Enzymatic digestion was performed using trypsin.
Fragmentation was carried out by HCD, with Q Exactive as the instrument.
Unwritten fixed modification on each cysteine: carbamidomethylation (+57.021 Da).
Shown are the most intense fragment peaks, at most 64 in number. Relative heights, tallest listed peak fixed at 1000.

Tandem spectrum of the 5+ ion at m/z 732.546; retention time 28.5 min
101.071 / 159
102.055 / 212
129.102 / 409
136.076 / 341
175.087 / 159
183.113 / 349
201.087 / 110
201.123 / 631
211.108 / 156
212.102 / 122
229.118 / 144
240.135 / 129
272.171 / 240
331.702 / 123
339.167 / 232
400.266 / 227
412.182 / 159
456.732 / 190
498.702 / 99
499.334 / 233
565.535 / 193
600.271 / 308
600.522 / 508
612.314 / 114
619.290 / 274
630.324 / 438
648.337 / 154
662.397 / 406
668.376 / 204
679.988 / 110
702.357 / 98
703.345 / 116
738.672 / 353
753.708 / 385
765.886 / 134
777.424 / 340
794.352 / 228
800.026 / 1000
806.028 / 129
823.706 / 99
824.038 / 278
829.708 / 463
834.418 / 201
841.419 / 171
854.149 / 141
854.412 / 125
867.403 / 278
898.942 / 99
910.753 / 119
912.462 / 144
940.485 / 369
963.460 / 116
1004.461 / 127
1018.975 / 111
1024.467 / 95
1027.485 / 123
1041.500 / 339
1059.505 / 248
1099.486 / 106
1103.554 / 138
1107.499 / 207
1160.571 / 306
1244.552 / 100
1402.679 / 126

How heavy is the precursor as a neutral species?
3657.694 Da, i.e. (m/z − 1.00728) × 5.

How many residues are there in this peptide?
The peptide has 29 residues.

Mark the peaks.
y2	272.171
y3	400.266
y4	499.334
y5	662.397
y5 2+	331.702
y6	777.424
y7	940.485
y8	1103.554
y9	1160.571
y11	1402.679
y12 2+	765.886
y13 2+	834.418
y14 2+	898.942
y15 2+	963.460
y16 2+	1027.485
y17 2+	1107.499
y17 3+	738.672
y18 3+	806.028
y19 3+	829.708
y24 3+	1004.461
b2	229.118
b5	648.337
b9	1059.505
b14 2+	867.403
y16-NH3 2+	1018.975
b2-H2O	211.108
b3-H2O	339.167
b5-H2O	630.324
b7-H2O	841.419
b8-H2O	912.462
b8-H2O 2+	456.732
b9-H2O	1041.500
a1	102.055
a2	201.123
int. AE	201.087
int. PN	212.102
int. PNAE	412.182
immonium Q	101.071
immonium Y	136.076

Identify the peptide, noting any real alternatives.
EVQKYPNAELAW[Oxidation]CQEEHKNQGYYDYVKPR (90%)

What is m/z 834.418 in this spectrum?
The peak at m/z 834.418 comes from y13 2+, that is, the last 13 residues (HKNQGYYDYVKPR), charge 2+.

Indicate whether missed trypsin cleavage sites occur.
2; cleavage was missed after K4 and K18.